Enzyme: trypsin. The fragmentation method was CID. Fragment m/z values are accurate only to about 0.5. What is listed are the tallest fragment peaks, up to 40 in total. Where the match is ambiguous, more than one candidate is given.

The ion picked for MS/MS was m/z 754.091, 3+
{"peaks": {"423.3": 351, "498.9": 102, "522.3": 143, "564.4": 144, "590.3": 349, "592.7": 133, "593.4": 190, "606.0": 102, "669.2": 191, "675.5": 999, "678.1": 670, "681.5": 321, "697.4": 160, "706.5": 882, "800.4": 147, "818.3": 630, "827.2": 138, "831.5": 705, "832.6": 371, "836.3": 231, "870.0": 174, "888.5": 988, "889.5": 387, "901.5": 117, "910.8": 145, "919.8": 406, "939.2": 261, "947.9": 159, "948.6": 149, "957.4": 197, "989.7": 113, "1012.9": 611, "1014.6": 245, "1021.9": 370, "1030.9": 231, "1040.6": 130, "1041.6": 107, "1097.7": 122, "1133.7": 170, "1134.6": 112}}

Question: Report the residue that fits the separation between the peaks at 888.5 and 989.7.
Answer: The gap comes to 101.2. The residue that fits is threonine (T), residue mass 101.0.

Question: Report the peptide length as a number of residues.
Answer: The peptide is 22 residues long.

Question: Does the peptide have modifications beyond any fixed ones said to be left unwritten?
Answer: No.

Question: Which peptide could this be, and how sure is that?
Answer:
1. SLFGGQPLTILGSTGPVLVFEK: 99%

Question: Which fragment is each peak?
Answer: y3 (423.3) | y4 (522.3) | y7 (831.5) | y8 (888.5) | y9 (989.7) | y11 (1133.7) | y16(2+) (836.3) | y19(2+) (957.4) | y20(2+) (1030.9) | b6 (590.3) | b8 (800.4) | b9 (901.5) | b10 (1014.6) | b11(2+) (564.4) | b12(2+) (592.7) | b18(2+) (870.0) | b19(2+) (919.8) | b14-H2O(2+) (678.1) | b15-H2O(2+) (706.5) | y7 M+1 (832.6) | y8 M+1 (889.5) | y11 M+1 (1134.6)

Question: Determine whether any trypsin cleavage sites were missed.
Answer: No site was missed.